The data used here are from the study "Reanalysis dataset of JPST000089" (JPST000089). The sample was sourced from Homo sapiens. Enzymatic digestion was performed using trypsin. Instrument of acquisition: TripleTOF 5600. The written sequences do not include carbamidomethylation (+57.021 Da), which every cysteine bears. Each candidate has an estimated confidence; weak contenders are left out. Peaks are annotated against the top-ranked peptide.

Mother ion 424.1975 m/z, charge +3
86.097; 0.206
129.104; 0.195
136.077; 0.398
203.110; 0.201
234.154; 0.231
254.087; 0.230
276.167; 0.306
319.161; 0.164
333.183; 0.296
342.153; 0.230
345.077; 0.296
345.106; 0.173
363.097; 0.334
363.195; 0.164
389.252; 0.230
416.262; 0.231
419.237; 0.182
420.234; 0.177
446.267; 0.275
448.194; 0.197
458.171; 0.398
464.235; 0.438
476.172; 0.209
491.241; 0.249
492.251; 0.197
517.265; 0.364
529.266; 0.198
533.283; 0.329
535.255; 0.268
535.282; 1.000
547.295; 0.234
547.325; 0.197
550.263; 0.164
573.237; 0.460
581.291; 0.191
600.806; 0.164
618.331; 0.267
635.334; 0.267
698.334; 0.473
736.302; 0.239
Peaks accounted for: 86.10: immonium L/I | 129.10: y1-H2O | 136.08: immonium Y | 234.15: y2 | 345.08: b3-H2O | 363.10: b3 | 363.20: y3 | 448.19: a4 | 458.17: b4-H2O | 464.24: y4 | 476.17: b4 | 517.27: y5-H2O | 535.28: y5 | 573.24: b5 | 698.33: y6 | 736.30: b6
Proposed sequence: DCSLPYATESK
ID confidence: 0.98
PTMs: only the fixed ones | Formula: C53H83N13O21S | Monoisotopic mass: 1269.5547 Da | Error: +12.5 ppm | Share of listed intensity explained: 51% | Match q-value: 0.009 | Species: Homo sapiens | Observed mass: 1269.571 Da